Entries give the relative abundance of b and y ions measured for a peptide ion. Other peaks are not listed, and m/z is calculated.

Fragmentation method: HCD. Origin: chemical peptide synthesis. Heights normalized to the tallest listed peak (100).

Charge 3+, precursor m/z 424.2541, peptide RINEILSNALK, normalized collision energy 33
758.477 : 2 "y7"; 739.446 : 1 "b6"; 645.393 : 37 "y6"; 626.362 : 17 "b5"; 532.309 : 31 "y5"
513.278 : 100 "b4"; 445.277 : 6 "y4"; 384.235 : 20 "b3"; 331.234 : 7 "y3"; 270.192 : 5 "b2"
260.197 : 8 "y2"; 147.113 : 13 "y1"

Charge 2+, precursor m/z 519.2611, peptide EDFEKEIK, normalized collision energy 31
908.472 : 19 "y7"; 891.409 : 11 "b7"; 793.445 : 56 "y6"; 778.325 : 33 "b6"; 649.283 : 13 "b5"
646.377 : 50 "y5"; 521.188 : 8 "b4"; 517.334 : 56 "y4"; 454.740 : 37 "y7 2+"; 397.226 : 65 "y6 2+"
392.145 : 11 "b3"; 389.239 : 24 "y3"; 323.692 : 2 "y5 2+"; 260.197 : 100 "y2"; 245.077 : 35 "b2"
147.113 : 88 "y1"

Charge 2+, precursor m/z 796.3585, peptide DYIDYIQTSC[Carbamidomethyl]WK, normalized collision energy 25
1313.620 : 23 "y10"; 1200.535 : 100 "y9"; 1085.508 : 43 "y8"; 1012.462 : 4 "b8"; 922.445 : 63 "y7"
911.415 : 4 "b7"; 809.361 : 77 "y6"; 783.356 : 13 "b6"; 681.302 : 41 "y5"; 670.272 : 34 "b5"
657.313 : 9 "y10 2+"; 580.255 : 28 "y4"; 543.258 : 3 "y8 2+"; 507.209 : 35 "b4"; 493.223 : 16 "y3"
392.182 : 34 "b3"; 333.192 : 9 "y2"; 279.098 : 100 "b2"; 147.113 : 7 "y1"

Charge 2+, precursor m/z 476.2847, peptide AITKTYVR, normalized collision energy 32
880.525 : 2 "y7"; 767.441 : 100 "y6"; 666.393 : 34 "y5"; 538.298 : 84 "y4"; 515.319 : 2 "b5"
440.766 : 9 "y7 2+"; 437.251 : 18 "y3"; 384.224 : 33 "y6 2+"; 333.700 : 10 "y5 2+"; 286.176 : 5 "b3"
274.187 : 2 "y2"; 185.128 : 27 "b2"; 175.119 : 25 "y1"

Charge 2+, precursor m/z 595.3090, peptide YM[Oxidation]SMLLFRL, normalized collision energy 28
1026.547 : 8 "y8"; 879.512 : 100 "y7"; 792.480 : 14 "y6"; 661.440 : 22 "y5"; 642.263 : 1 "b5"
548.355 : 20 "y4"; 529.762 : 3 "b8 2+"; 529.179 : 2 "b4"; 513.777 : 4 "y8 2+"; 435.271 : 12 "y3"
398.138 : 9 "b3"; 311.106 : 25 "b2"; 288.203 : 5 "y2"

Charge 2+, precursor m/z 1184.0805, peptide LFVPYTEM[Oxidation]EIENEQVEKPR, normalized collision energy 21
1967.894 : 4 "b16"; 1747.817 : 3 "y14"; 1611.725 : 3 "b13"; 1517.726 : 3 "y12"; 1370.691 : 3 "y11"
1368.639 : 3 "b11"; 1241.648 : 3 "y10"; 1239.597 : 3 "b10"; 1128.564 : 8 "y9"; 1127.538 : 1 "y18 2+"
1126.513 : 3 "b9"; 1054.004 : 15 "y17 2+"; 1004.470 : 100 "y16 2+"; 999.522 : 9 "y8"; 885.479 : 1 "y7"
874.412 : 4 "y14 2+"; 850.435 : 3 "b7"; 756.436 : 3 "y6"; 628.378 : 3 "y5"; 529.309 : 7 "y4"
400.267 : 12 "y3"; 360.228 : 4 "b3"; 272.172 : 16 "y2"; 261.160 : 14 "b2"

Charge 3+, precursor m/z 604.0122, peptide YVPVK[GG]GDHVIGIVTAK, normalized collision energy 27
1109.631 : 2 "y11"; 937.583 : 1 "y9"; 800.524 : 2 "y8"; 774.449 : 100 "y14 2+"; 725.922 : 5 "y13 2+"
701.456 : 10 "y7"; 676.388 : 13 "y12 2+"; 588.372 : 8 "y6"; 555.319 : 2 "y11 2+"; 469.295 : 1 "y9 2+"
418.266 : 3 "y4"; 319.198 : 4 "y3"; 263.139 : 12 "b2"; 218.150 : 2 "y2"; 147.113 : 2 "y1"

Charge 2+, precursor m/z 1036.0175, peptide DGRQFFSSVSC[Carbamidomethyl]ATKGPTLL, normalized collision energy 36
1571.727 : 25 "b14"; 1443.632 : 39 "b13"; 1342.584 : 49 "b12"; 1271.547 : 42 "b11"; 1111.517 : 61 "b10"
1047.550 : 19 "y10"; 1024.485 : 100 "b9"; 978.504 : 33 "y18 2+"; 970.470 : 21 "b18 2+"; 925.416 : 71 "b8"
913.928 : 15 "b17 2+"; 863.404 : 21 "b16 2+"; 838.384 : 45 "b7"; 814.878 : 85 "b15 2+"; 800.488 : 12 "y8"
751.352 : 67 "b6"; 729.451 : 29 "y7"; 628.403 : 95 "y6"; 604.284 : 60 "b5"; 556.262 : 12 "b10 2+"
500.308 : 46 "y5"; 457.215 : 31 "b4"; 443.286 : 64 "y4"; 346.234 : 11 "y3"; 329.157 : 66 "b3"
245.186 : 59 "y2"; 132.102 : 7 "y1"

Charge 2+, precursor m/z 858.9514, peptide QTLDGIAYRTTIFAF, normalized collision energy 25
1588.837 : 3 "y14"; 1551.817 : 4 "b14"; 1487.789 : 26 "y13"; 1480.779 : 9 "b13"; 1374.705 : 35 "y12"
1333.711 : 52 "b12"; 1259.678 : 38 "y11"; 1220.627 : 15 "b11"; 1202.657 : 13 "y10"; 1119.579 : 7 "b10"
1089.573 : 100 "y9"; 1018.536 : 50 "y8"; 862.430 : 3 "b8"; 855.472 : 24 "y7"; 776.412 : 39 "b14 2+"
740.893 : 40 "b13 2+"; 699.371 : 15 "y6"; 667.359 : 33 "b12 2+"; 628.330 : 18 "b6"; 610.817 : 36 "b11 2+"
598.324 : 3 "y5"; 560.293 : 4 "b10 2+"; 515.246 : 11 "b5"; 497.276 : 4 "y4"; 458.225 : 17 "b4"
384.192 : 49 "y3"; 343.198 : 13 "b3"; 237.123 : 46 "y2"; 230.114 : 45 "b2"; 166.086 : 37 "y1"